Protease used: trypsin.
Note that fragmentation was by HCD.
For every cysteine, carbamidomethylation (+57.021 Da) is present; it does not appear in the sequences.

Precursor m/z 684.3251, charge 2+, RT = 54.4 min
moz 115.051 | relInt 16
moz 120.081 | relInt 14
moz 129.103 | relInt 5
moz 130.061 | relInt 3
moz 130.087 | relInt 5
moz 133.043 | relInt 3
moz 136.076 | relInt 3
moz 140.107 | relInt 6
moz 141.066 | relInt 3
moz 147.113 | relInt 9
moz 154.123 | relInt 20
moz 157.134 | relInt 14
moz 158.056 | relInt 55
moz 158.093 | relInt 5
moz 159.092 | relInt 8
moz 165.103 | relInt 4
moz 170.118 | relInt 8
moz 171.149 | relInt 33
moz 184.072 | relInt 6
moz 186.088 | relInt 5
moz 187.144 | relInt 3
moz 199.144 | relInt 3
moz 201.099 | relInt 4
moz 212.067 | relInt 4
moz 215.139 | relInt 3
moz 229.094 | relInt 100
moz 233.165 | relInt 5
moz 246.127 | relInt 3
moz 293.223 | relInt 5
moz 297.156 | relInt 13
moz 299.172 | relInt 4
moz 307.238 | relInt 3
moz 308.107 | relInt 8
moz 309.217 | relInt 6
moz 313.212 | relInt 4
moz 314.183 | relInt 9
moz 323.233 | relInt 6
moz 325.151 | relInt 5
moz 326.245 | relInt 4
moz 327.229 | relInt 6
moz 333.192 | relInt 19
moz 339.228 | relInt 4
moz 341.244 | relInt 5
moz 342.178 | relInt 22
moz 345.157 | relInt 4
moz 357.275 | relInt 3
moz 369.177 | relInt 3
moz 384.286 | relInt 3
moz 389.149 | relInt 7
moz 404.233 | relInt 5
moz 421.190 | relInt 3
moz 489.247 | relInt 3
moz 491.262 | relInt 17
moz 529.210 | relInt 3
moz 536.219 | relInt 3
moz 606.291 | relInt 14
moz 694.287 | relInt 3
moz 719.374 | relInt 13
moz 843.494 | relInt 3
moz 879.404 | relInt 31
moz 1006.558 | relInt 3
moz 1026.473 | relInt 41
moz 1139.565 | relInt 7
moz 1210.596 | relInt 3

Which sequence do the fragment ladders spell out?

Neutral precursor mass: 1366.636 Da, from m/z 684.3251 at charge 2+.

y series | from C-terminus | start H2O + H+ (19.018):
y1 147.113: +128.095 = K
y2 333.192: +186.079 = W
y3 404.233: +71.041 = A
y4 491.262: +87.029 = S
y5 606.291: +115.029 = D
y6 719.374: +113.083 = L/I
y7 879.404: +160.030 = C(+57.02)
y8 1026.473: +147.069 = F
y9 1139.565: +113.092 = L/I
y10 1210.596: +71.031 = A
Taking the last y ion from MH+ leaves 157.05 = N with the terminal +43.01

b fragments, read from the N-terminus, starting with one proton (1.007):
b1 158.056: +157.049 = N with the terminal +43.01
b2 229.094: +71.038 = A
b3 342.178: +113.084 = L/I
b4 489.247: +147.069 = F

Calculated mass 1366.634 Da; matched peptide (carb)-NALFCLDSAWK. The masses do not tell L from I, so that choice is not read from the ladders.

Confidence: high, 85%
Explained peaks:
147.11: y1 +K
333.19: y2 +W
404.23: y3 +A
491.26: y4 +S
606.29: y5 +D
719.37: y6 +L
879.40: y7 +C
1026.47: y8 +F
1139.57: y9 +L
1210.60: y10 +A
158.06: b1 +(carb)-N
229.09: b2 +A
342.18: b3 +L
489.25: b4 +F
129.10: y1-H2O
130.09: y1-NH3
212.07: b2-NH3
325.15: b3-NH3
130.06: a1
201.10: a2
314.18: a3
308.11: internal FC
345.16: internal SAW
389.15: internal CLD
421.19: internal LFC
536.22: internal FCLD
120.08: F immonium
133.04: C(cam) immonium
159.09: W immonium